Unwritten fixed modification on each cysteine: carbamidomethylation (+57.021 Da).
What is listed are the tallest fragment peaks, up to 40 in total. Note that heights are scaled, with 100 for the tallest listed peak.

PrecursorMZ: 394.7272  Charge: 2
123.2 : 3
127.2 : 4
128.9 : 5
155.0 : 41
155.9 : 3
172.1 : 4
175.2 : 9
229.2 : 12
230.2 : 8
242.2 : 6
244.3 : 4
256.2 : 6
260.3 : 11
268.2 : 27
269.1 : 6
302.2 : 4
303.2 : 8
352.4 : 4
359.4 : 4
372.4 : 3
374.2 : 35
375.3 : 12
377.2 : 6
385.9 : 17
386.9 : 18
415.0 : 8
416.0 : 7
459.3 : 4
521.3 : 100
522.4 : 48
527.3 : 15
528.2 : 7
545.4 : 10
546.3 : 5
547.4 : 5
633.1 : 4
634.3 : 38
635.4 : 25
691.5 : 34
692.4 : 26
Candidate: PGIFAQR [90%]
Formula: C36H57N11O9
Calculated monoisotopic mass: 787.4341 Da
Precursor mass error: +7.3 ppm
Intensity explained: 54%
Backbone bonds with an ion: 6 of 6
Explained peaks: {"y1": 175.2, "y2": 303.2, "y3": 374.2, "y4": 521.3, "y5": 634.3, "y6": 691.5, "b2": 155.0, "b3": 268.2, "a2": 127.2, "precursor-H2O(2+)": 385.9, "y3 13C": 375.3}

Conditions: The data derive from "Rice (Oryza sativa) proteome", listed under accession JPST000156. Taxonomy: Oryza sativa. Sample conditions: material: undifferentiated cultured cells; extract: tryptic digest; fraction: IEF fraction 5. The sample was digested using trypsin. Acquired on LTQ Orbitrap. Fragments were measured at unit resolution, so match them within 0.5 m/z.